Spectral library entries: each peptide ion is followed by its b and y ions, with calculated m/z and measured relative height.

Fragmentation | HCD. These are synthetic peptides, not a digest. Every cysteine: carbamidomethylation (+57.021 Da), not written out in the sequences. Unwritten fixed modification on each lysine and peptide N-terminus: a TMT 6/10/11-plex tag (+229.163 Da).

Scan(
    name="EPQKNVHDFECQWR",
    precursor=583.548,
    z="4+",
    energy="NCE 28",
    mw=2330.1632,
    peaks=[(175.119, 60, "y1"), (325.147, 10, "y4 2+"), (359.213, 80, "b1"), (361.198, 40, "y2"), (431.256, 310, "b7 3+"), (456.266, 10, "b2"), (463.203, 20, "y6 2+"), (469.598, 990, "b8 3+"), (471.295, 120, "b4 2+"), (489.257, 40, "y3"), (518.621, 210, "b9 3+"), (520.716, 20, "y7 2+"), (528.316, 480, "b5 2+"), (561.635, 320, "b10 3+"), (577.850, 1000, "b6 2+"), (589.246, 260, "y8 2+"), (614.978, 70, "b11 3+"), (638.780, 30, "y9 2+"), (646.380, 140, "b7 2+"), (649.287, 200, "y4"), (657.665, 50, "b12 3+"), (658.326, 150, "y13 3+"), (703.893, 60, "b8 2+"), (719.691, 10, "b13 3+"), (778.330, 170, "y5"), (841.949, 10, "b10 2+"), (925.398, 220, "y6"), (1040.425, 260, "y7"), (1177.484, 50, "y8")]
)

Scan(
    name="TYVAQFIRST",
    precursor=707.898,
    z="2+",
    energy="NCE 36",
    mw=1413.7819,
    peaks=[(120.066, 70, "y1"), (207.098, 100, "y2"), (331.218, 710, "b1"), (363.199, 130, "y3"), (476.283, 190, "y4"), (494.281, 530, "b2"), (593.350, 680, "b3"), (604.853, 500, "b8 2+"), (623.351, 110, "y5"), (648.369, 130, "b9 2+"), (664.387, 580, "b4"), (751.410, 90, "y6"), (792.445, 1000, "b5"), (822.447, 350, "y7"), (921.515, 250, "y8"), (939.514, 460, "b6"), (1052.598, 150, "b7"), (1084.579, 370, "y9")]
)

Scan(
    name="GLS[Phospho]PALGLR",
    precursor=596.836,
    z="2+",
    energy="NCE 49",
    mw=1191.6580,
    peaks=[(175.119, 1000, "y1"), (287.192, 850, "b1"), (288.203, 110, "y2"), (345.224, 200, "y3"), (400.276, 350, "b2"), (458.309, 110, "y4"), (529.346, 50, "y5"), (567.274, 30, "b3"), (626.398, 430, "y6"), (735.364, 30, "b5")]
)

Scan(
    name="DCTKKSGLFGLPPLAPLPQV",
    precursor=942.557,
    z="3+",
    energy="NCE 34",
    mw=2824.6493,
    peaks=[(246.145, 90, "y2"), (343.198, 1000, "y3"), (345.197, 160, "b1"), (456.282, 20, "y4"), (553.334, 90, "y5"), (624.372, 20, "y6"), (660.899, 20, "b5 2+"), (732.926, 30, "b7 2+"), (789.468, 60, "b8 2+"), (863.002, 70, "b9 2+"), (891.513, 320, "b10 2+"), (931.561, 30, "y9"), (948.055, 790, "b11 2+"), (996.581, 130, "b12 2+"), (1045.108, 20, "b13 2+"), (1101.667, 150, "y11"), (1137.168, 190, "b15 2+"), (1185.695, 10, "b16 2+"), (1242.237, 50, "b17 2+"), (1320.791, 10, "b5"), (1782.019, 20, "b10"), (1895.103, 50, "b11")]
)